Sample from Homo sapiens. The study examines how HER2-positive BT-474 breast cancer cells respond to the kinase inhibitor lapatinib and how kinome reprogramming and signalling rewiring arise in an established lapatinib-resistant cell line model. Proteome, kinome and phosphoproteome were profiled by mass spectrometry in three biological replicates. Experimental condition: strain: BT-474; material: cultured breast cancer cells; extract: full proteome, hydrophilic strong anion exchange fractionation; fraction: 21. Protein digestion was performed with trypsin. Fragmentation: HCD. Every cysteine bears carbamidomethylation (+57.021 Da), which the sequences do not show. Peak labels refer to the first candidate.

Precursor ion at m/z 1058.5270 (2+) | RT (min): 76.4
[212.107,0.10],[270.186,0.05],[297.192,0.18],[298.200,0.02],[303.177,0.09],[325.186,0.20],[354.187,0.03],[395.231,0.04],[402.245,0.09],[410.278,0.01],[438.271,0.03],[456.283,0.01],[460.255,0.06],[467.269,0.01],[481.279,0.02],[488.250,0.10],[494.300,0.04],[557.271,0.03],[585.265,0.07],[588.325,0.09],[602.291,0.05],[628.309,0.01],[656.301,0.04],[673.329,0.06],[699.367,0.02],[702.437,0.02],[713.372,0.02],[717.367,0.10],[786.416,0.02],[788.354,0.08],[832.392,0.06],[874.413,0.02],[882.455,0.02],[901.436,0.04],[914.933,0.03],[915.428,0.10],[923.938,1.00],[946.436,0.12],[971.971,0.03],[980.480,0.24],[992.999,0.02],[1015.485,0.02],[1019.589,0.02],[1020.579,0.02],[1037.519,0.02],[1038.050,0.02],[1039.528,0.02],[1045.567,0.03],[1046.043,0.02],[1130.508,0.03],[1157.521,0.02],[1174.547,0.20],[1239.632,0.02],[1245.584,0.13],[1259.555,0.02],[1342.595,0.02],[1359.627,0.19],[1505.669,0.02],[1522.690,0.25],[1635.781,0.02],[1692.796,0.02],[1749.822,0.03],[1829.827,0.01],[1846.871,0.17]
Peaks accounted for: y2 = 303.177, y3 = 402.245, y4 = 588.325, y5 = 717.367, y6 = 832.392, y7 = 946.436, y9 = 1174.547, y10 = 1245.584, y11 = 1359.627, y12 = 1522.690, y13 = 1635.781, y14 = 1692.796, y15 = 1749.822, y16 = 1846.871, y16++ = 923.938, y17++ = 980.480, b5 = 481.279, y9-NH3 = 1157.521, y11-NH3 = 1342.595, y12-NH3 = 1505.669, y16-H2O++ = 914.933, y16-NH3++ = 915.428, y17-NH3++ = 971.971, b10-H2O = 1039.528, int(IPGG) = 325.186, int(PGGIY) = 488.250, int(PGGIYN) = 602.291
Putative IDs:
  [Carbamyl]-IIPGGIYNADLNDEWVQR	near certain, 99%
Mods: carbamylation on the N-terminus
Elemental formula: C94H142N26O30
Calculated mass: 2115.0385 Da
Precursor mass error: +0.4 ppm
Bond coverage: 15 of 17
Source protein: Cystatin-SN (CST1, P01037)